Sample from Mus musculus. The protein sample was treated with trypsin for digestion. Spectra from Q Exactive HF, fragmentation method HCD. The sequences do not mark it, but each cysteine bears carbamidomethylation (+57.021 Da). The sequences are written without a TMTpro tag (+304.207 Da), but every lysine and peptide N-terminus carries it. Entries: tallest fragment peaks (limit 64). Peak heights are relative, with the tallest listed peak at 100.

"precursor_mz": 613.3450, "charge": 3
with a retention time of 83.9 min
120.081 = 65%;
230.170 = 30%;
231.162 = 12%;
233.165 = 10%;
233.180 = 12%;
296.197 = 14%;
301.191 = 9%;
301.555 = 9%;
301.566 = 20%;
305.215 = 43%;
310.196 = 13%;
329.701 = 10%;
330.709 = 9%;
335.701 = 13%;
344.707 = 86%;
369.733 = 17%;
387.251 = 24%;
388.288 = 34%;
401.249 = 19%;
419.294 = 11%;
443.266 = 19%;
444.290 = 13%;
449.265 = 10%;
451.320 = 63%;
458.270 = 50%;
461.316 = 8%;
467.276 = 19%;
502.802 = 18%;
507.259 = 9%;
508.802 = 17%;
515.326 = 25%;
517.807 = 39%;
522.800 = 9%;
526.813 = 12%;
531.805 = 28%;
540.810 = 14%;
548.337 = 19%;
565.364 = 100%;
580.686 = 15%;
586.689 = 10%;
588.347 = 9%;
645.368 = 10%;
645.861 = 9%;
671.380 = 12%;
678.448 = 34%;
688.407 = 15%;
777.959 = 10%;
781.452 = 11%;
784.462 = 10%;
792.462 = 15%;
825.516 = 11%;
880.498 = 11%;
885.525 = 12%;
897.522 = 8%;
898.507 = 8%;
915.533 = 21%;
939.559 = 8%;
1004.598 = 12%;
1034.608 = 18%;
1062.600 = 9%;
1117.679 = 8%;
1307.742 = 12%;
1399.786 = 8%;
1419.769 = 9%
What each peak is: y1 at 451.320, y2 at 565.364, y3 at 678.448, y4 at 825.516, y5 at 939.559, b1 at 461.316, b1^2+ at 231.162, b3^2+ at 310.196, b6^2+ at 507.259, y2-17 at 548.337, b2-17 at 515.326, b3-18^2+ at 301.191, b4-98 at 688.407, b4-98^2+ at 344.707, b5-98^2+ at 401.249, b6-98 at 915.533, b6-98^2+ at 458.270, b7-98 at 1062.600, b7-98^2+ at 531.805, b8-98^2+ at 588.347, b9-98^2+ at 645.368, p-98^3+ at 580.686, imm F at 120.081, tag ion at 305.215
Leading candidate: RASS(ph)LNFLNK
Match probability: 0.70
Competing matches: RAS(ph)SLNFLNK 0.25
The peaks do not settle the modification site.
Neutral mass: 1837.013 Da